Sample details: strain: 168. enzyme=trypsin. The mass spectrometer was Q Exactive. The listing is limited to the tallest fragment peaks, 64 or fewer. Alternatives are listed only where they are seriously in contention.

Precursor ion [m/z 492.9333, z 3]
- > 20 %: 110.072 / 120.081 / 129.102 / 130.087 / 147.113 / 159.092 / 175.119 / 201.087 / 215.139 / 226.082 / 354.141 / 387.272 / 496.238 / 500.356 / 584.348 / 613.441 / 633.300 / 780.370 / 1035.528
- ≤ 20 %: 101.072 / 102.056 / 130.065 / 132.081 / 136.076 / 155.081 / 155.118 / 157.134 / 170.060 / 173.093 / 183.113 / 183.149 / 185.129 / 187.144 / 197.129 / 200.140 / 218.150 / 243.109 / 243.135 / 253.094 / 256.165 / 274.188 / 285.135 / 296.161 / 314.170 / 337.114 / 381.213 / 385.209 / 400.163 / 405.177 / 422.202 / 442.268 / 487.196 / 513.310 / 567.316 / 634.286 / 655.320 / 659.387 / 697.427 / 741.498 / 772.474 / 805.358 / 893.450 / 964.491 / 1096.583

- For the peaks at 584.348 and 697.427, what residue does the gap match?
  It works out to 113.079, which fits leucine or isoleucine (L/I) (residue mass 113.084).

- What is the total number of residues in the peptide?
  Residues: 13.

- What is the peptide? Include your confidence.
  KAEIAAIFHDYAK
Confidence: 99%

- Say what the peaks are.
  - 102.06: Imm-E
- 110.07: Imm-H
- 120.08: Imm-F
- 129.10: y1-H2O
- 130.09: y1-NH3
- 136.08: Imm-Y
- 147.11: y1
- 183.11: b2-NH3
- 200.14: b2
- 218.15: y2
- 256.17: IAA internal
- 296.16: AEI-H2O internal
- 314.17: AEI internal
- 381.21: y3
- 385.21: AEIA internal
- 400.16: FHD internal
- 442.27: b4
- 487.20: HDYA internal
- 496.24: y4
- 513.31: b5
- 567.32: b6-NH3
- 584.35: b6
- 633.30: y5
- 697.43: b7
- 780.37: y6
- 893.45: y7
- 964.49: y8
- 1035.53: y9
- 1096.58: b10

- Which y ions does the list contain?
  y1, y2, y3, y4, y5, y6, y7, y8 and y9.

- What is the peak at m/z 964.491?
  The signal at m/z 964.491 is annotated y8: the last 8 residues (AIFHDYAK), charge 1+.